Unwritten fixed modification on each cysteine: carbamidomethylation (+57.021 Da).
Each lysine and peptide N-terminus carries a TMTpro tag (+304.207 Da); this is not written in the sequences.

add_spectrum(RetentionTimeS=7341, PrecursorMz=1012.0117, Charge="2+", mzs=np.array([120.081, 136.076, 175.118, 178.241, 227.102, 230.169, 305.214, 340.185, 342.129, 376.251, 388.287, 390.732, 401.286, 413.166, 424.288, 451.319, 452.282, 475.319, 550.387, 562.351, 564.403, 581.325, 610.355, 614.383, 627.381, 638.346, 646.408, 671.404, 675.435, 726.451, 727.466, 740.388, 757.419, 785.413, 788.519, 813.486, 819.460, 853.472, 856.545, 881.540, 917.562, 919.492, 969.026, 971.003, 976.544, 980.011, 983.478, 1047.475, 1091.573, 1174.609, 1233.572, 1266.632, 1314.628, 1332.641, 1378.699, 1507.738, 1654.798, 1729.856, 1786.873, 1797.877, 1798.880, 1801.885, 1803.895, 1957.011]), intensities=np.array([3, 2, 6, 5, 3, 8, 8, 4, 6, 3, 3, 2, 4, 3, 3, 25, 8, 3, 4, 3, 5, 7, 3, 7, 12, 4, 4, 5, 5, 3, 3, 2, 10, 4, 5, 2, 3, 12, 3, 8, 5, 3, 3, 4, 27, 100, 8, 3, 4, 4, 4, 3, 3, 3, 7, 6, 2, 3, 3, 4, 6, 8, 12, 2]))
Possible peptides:
  FEGFM[+15.9949]DYSVPEILR (prob. 0.99)
Modified residues: oxidation on M5
Formula: C87[13C]7H140N18[15N]2O27S
Error: -0.2 ppm
Source protein: ATP-dependent RNA helicase DHX29 (DHX29, Q7Z478)
Position in protein: 999-1012
Precursor neutral mass: 2022.009 Da
Residues the ladder does not order: P10-E11
Assigned peaks:
120.081 → F immonium
136.076 → Y immonium
175.118 → y1
305.214 → whole tag
340.185 → internal PEI
401.286 → y3
424.288 → a1
452.282 → b1
581.325 → b2
610.355 → a3
627.381 → y5
638.346 → b3
726.451 → y6
757.419 → a4
785.413 → b4
813.486 → y7
976.544 → y8
980.011 → p-CH4SO²⁺
983.478 → b6-CH4SO
1047.475 → b6
1091.573 → y9
1174.609 → y10-CH4SO
1233.572 → b8-CH4SO
1332.641 → b9-CH4SO
1378.699 → y12-CH4SO
1507.738 → y13-CH4SO

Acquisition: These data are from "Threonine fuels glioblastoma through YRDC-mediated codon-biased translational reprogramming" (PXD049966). The biological material was derived from Homo sapiens. Conditions of this sample: strain: GSC456; material: glioblastoma stem cells; health: glioblastoma; fraction: 04. enzyme=trypsin. The peptide ions were fragmented by HCD; the mass spectrometer was Orbitrap Fusion Lumos.